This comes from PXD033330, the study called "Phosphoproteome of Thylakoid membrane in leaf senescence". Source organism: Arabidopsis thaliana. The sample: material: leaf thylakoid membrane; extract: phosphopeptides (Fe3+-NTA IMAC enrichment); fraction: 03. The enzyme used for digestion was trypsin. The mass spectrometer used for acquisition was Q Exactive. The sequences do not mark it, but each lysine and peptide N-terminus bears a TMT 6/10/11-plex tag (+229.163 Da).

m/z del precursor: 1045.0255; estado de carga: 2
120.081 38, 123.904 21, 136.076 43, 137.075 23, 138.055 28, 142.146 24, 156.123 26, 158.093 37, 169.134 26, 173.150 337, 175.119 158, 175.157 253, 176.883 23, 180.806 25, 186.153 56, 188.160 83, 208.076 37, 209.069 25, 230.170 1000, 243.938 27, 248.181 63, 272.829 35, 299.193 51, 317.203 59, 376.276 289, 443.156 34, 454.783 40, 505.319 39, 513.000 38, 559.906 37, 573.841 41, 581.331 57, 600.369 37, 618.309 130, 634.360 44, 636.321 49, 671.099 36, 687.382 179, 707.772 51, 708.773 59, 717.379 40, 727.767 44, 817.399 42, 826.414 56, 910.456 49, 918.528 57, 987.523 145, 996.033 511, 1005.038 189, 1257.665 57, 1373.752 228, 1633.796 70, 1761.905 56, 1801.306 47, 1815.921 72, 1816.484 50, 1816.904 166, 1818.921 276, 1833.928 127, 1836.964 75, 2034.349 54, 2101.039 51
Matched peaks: y1 (376.28); y2 (505.32); y3 (634.36); y6 (918.53); y10 (1373.75); y10++ (687.38); y9-NH3 (1257.67); b4-H3PO4 (618.31); b5-H3PO4 (717.38); parent-H3PO4++ (996.03); imm. F (120.08); intact tag (230.17)
Candidates:
- S(ph)FGDVNEIGAREEK, probability 90%
Calculated monoisotopic mass: 2088.0294 Da
Precursor mass error: +3.4 ppm
Matched intensity: 43%
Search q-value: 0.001